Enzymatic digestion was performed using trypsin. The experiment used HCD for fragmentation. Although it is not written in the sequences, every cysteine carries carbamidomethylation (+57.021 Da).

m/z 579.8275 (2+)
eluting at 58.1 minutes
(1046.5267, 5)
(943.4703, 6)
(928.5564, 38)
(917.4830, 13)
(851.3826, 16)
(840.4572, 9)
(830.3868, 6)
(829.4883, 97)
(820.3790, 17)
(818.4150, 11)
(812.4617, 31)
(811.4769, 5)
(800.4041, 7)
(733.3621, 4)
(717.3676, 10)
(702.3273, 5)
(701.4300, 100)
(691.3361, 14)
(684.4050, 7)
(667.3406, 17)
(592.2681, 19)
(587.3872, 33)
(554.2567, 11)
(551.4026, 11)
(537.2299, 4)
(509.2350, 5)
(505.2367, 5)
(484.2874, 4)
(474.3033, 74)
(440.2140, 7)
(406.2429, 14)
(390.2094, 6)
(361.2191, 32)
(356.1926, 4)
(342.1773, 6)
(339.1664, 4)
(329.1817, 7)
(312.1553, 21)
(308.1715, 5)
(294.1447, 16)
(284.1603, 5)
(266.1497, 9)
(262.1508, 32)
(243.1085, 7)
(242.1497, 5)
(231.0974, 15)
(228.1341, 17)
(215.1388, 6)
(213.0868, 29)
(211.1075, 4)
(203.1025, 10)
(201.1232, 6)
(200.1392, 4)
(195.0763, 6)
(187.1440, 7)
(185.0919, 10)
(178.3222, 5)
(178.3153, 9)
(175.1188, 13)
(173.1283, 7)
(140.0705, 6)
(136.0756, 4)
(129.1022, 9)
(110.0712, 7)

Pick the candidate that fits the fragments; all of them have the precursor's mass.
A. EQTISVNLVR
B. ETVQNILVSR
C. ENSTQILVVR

The answer is B. Matched fragment ions of the b and y series: 1 for A, 9 for B and 1 for C.

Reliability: very strong, 99%
Labelled peaks: 175.12 is y1, 262.15 is y2, 361.22 is y3, 474.30 is y4, 587.39 is y5, 701.43 is y6, 829.49 is y7, 928.56 is y8, 231.10 is b2, 684.41 is y6-NH3, 811.48 is y7-H2O, 812.46 is y7-NH3, 406.24 is y7-H2O^2, 213.09 is b2-H2O, 312.16 is b3-H2O, 440.21 is b4-H2O, 554.26 is b5-H2O, 667.34 is b6-H2O, 203.10 is a2, 173.13 is int(TV-CO), 200.14 is int(VQ-CO), 201.12 is int(TV), 228.13 is int(VQ), 243.11 is int(QN), 329.18 is int(TVQ), 342.18 is int(VQN), 356.19 is int(QNI)